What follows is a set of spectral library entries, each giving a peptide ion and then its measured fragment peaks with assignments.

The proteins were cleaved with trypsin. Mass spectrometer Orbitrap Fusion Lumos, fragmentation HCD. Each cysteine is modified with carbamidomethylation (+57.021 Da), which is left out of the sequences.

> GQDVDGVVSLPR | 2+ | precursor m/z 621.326
* (129.066 : 4.3)
* (129.102 : 7.6)
* (133.336 : 3.6)
* (136.076 : 23.6)
* (141.066 : 4.2)
* (143.118 : 23.9)
* (147.113 : 13.9)
* (152.671 : 3.2)
* (167.080 : 4.2)
* (169.061 : 11.1) = b2-NH3
* (179.138 : 3.8)
* (181.060 : 4.4)
* (186.087 : 18.0) = b2
* (199.071 : 10.3)
* (201.123 : 41.7)
* (204.134 : 29.5)
* (205.100 : 6.3)
* (217.081 : 8.7)
* (227.066 : 34.4)
* (228.674 : 4.9)
* (233.096 : 4.7)
* (235.144 : 7.1)
* (245.077 : 15.8)
* (256.093 : 15.0)
* (260.197 : 7.7)
* (263.139 : 5.2)
* (272.171 : 10.7) = y2
* (283.103 : 9.0) = b3-H2O
* (284.088 : 23.5) = b3-NH3
* (301.114 : 26.5) = b3
* (302.098 : 29.4)
* (315.165 : 12.7)
* (333.177 : 17.2)
* (346.176 : 4.0)
* (351.166 : 33.9)
* (355.160 : 3.9)
* (362.138 : 7.5)
* (364.185 : 11.9)
* (369.176 : 51.7)
* (387.187 : 8.8)
* (397.171 : 21.6)
* (415.181 : 5.1)
* (464.215 : 19.8)
* (472.288 : 18.8) = y4
* (555.347 : 3.5)
* (560.233 : 6.7)
* (565.263 : 66.8)
* (571.355 : 13.6) = y5
* (624.272 : 5.5)
* (651.299 : 7.3)
* (664.332 : 51.9)
* (722.337 : 9.6)
* (727.442 : 23.5) = y7
* (809.383 : 5.1)
* (827.395 : 100.0)
* (833.369 : 5.3)
* (842.471 : 45.9) = y8
* (941.540 : 10.9) = y9
* (997.502 : 10.1)
* (1008.871 : 4.8)
* (1015.338 : 3.7)
* (1039.545 : 3.8) = y10-NH3
* (1056.568 : 20.7) = y10
ID confidence: 0.99

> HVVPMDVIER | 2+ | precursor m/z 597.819
* (175.118 : 12.8) = y1
* (189.049 : 8.4)
* (209.139 : 91.6) = a2
* (237.134 : 82.1) = b2
* (318.193 : 59.4) = b3-H2O
* (336.203 : 25.4) = b3
* (404.828 : 7.9)
* (421.528 : 8.1)
* (422.697 : 8.7)
* (439.519 : 7.9)
* (448.559 : 8.9)
* (516.316 : 17.4) = y4
* (693.630 : 9.9)
* (859.431 : 100.0) = y7
* (917.052 : 10.2)
* (958.500 : 82.0) = y8
* (1057.569 : 18.8) = y9
* (1058.574 : 20.2) = y9 13C
* (1101.490 : 8.7)
ID confidence: 0.99

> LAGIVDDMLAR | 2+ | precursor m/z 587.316
* (128.170 : 8.0)
* (143.118 : 31.7)
* (157.133 : 19.3) = a2
* (167.082 : 16.3)
* (171.112 : 15.2)
* (183.149 : 23.9)
* (183.494 : 8.7)
* (184.108 : 10.4)
* (185.128 : 20.2) = b2
* (192.954 : 7.8)
* (198.420 : 8.1)
* (211.143 : 12.3)
* (212.103 : 73.6)
* (216.665 : 8.6)
* (228.671 : 9.7)
* (237.375 : 9.0)
* (242.150 : 41.5) = b3
* (327.237 : 11.0)
* (397.221 : 9.3)
* (481.237 : 10.3)
* (481.737 : 23.3)
* (605.307 : 21.2) = y5
* (691.420 : 9.9)
* (720.332 : 30.2) = y6
* (750.323 : 33.9)
* (751.326 : 49.3)
* (817.428 : 12.3)
* (819.402 : 51.0) = y7
* (960.459 : 17.7)
* (961.463 : 100.0)
* (989.509 : 37.5) = y9
* (1060.538 : 17.0) = y10
ID confidence: 0.99

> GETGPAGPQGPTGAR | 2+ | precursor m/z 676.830
* (152.914 : 24.0)
* (172.812 : 21.7)
* (244.694 : 24.2)
* (327.168 : 28.5) = int. TGPA
* (466.252 : 24.2)
* (504.764 : 79.7) = y11++
* (558.300 : 56.8) = y6
* (663.529 : 32.0)
* (783.411 : 57.1) = y8
* (820.007 : 26.5)
* (840.429 : 100.0) = y9
* (911.469 : 28.9) = y10
* (1008.520 : 44.4) = y11
* (1065.532 : 33.7) = y12
* (1166.573 : 26.6)
ID confidence: 0.99